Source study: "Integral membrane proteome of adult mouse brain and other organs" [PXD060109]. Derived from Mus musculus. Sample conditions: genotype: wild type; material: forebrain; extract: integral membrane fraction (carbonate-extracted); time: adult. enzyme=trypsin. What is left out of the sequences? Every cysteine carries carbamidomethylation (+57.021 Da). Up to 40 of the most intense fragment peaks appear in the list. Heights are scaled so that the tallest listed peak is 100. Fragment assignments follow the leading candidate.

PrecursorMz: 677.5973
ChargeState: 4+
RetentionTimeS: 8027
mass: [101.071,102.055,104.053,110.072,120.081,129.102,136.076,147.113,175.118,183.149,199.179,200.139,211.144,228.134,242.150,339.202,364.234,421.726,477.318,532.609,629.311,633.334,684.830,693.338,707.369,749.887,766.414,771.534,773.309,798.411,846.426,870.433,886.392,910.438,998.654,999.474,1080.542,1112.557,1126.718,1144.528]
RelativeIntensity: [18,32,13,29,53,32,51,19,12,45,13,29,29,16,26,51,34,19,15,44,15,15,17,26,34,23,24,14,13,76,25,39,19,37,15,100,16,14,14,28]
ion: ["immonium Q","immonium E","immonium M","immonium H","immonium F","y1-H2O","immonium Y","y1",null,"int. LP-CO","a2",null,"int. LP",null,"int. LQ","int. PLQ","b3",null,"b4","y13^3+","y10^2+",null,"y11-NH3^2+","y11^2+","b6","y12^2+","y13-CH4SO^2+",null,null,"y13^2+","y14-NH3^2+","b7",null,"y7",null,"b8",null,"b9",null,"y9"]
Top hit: ILHIDDYELPLQLSFPKDFM[+15.9949]EK
Probability correct: 99%
Bonds covered: 12 of 21; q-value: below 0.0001; Protein: Inactive dipeptidyl peptidase 10 (Dpp10, Q6NXK7); Taxon: Mus musculus; Observed mass: 2706.360 Da; Stretches of unproven order: I1-H3, S14-F15, P16-E21